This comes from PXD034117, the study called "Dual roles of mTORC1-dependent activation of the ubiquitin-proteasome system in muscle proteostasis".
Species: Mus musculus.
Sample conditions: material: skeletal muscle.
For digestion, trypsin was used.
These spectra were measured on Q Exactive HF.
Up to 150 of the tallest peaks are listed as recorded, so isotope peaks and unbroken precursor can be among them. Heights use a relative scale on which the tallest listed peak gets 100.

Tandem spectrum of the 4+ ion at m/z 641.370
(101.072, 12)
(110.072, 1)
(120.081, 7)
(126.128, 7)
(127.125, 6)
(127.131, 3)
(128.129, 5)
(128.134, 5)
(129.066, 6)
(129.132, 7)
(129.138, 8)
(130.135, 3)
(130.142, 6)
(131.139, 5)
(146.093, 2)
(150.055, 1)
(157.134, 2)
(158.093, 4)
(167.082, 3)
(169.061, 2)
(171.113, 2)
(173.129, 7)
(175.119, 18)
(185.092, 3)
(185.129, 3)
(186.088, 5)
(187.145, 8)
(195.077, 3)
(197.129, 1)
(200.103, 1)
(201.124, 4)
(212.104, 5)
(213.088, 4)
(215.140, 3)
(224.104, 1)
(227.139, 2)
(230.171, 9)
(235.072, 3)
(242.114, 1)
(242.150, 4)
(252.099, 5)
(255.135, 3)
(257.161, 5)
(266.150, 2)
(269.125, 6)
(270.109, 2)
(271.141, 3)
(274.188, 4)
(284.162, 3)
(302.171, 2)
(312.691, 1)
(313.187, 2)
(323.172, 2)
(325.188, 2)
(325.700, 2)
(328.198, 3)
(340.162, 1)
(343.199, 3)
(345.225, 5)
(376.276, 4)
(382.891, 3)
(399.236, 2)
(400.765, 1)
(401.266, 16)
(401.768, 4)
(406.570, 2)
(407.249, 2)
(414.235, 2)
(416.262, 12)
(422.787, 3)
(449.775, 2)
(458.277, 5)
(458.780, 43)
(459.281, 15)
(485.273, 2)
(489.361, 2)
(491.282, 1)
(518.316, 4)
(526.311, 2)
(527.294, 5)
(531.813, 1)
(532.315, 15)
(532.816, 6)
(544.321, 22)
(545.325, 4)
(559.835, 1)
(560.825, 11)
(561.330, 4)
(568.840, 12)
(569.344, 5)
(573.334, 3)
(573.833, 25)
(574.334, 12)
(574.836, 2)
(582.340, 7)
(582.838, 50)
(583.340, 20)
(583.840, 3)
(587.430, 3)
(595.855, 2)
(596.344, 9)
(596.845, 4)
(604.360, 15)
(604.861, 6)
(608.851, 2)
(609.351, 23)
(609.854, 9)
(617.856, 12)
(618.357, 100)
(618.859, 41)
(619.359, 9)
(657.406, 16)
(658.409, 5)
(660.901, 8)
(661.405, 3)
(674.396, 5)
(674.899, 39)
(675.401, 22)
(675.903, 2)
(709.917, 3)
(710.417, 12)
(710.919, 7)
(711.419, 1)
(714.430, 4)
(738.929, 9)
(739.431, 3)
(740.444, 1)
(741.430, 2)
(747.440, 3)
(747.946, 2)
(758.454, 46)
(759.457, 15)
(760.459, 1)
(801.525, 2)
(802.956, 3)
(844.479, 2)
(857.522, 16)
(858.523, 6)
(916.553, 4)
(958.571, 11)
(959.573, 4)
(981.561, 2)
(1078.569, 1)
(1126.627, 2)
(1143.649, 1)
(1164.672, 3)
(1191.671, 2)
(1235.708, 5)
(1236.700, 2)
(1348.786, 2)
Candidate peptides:
1. [TMT6plex]-K[TMT6plex]VDDFTALAGQTVTLQAAVR | 90%
Modifications: a TMT 6/10/11-plex tag on the N-terminus and a TMT 6/10/11-plex tag on K1
Molecular formula: C108[13C]8H194N28[15N]2O34
Calculated monoisotopic mass: 2561.4583 Da
Explained intensity: 80%
Bonds covered: 18 of 19
From protein: Titin (Ttn, A2ASS6)
Residues: 4817-4836
Residues the ladder does not order: V2-D3
Identified fragments: {"175.119": "y1", "274.188": "y2", "345.225": "y3", "416.262": "y4", "544.321": "y5", "657.406": "y6", "758.454": "y7", "857.522": "y8", "958.571": "y9", "1143.649": "y11", "587.430": "b1", "801.525": "b3", "401.266": "b3++", "916.553": "b4", "458.780": "b4++", "532.315": "b5++", "1164.672": "b6", "582.838": "b6++", "1235.708": "b7", "618.357": "b7++", "1348.786": "b8", "674.899": "b8++", "710.417": "b9++", "738.929": "b10++", "802.956": "b11++", "158.093": "y1-NH3", "257.161": "y2-NH3", "328.198": "y3-NH3", "399.236": "y4-NH3", "527.294": "y5-NH3", "740.444": "y7-H2O", "741.430": "y7-NH3", "1126.627": "y11-NH3", "449.775": "b4-H2O++", "573.833": "b6-H2O++", "609.351": "b7-H2O++", "844.479": "b12-H2O++", "129.066": "AG internal", "157.134": "AL-CO internal", "171.113": "AV internal", "173.129": "TV-CO internal", "185.129": "AL internal", "186.088": "GQ internal", "187.145": "TL-CO internal", "197.129": "TL-H2O internal", "200.103": "QA internal", "201.124": "TV internal", "215.140": "TL internal", "242.150": "LQ internal", "271.141": "QAA internal", "284.162": "TVT-H2O internal", "302.171": "TVT internal", "313.187": "LQA internal", "325.188": "TLQ-H2O internal", "343.199": "TLQ internal", "414.235": "TLQA internal", "101.072": "imm(Q)", "120.081": "imm(F)", "230.171": "intact tag", "126.128": "reporter ion", "127.125": "reporter ion", "127.131": "reporter ion", "128.129": "reporter ion", "128.134": "reporter ion", "129.132": "reporter ion", "129.138": "reporter ion", "130.135": "reporter ion", "130.142": "reporter ion", "131.139": "reporter ion", "401.768": "b3++ iso1", "459.281": "b4++ iso1", "532.816": "b5++ iso1", "545.325": "y5 iso1", "574.334": "b6-H2O++ iso1", "574.836": "b6-H2O++ iso2", "583.340": "b6++ iso1", "583.840": "b6++ iso2", "609.854": "b7-H2O++ iso1", "618.859": "b7++ iso1", "619.359": "b7++ iso2", "658.409": "y6 iso1", "675.401": "b8++ iso1", "675.903": "b8++ iso2", "710.919": "b9++ iso1", "711.419": "b9++ iso2", "739.431": "b10++ iso1", "759.457": "y7 iso1", "760.459": "y7 iso2", "858.523": "y8 iso1", "959.573": "y9 iso1"}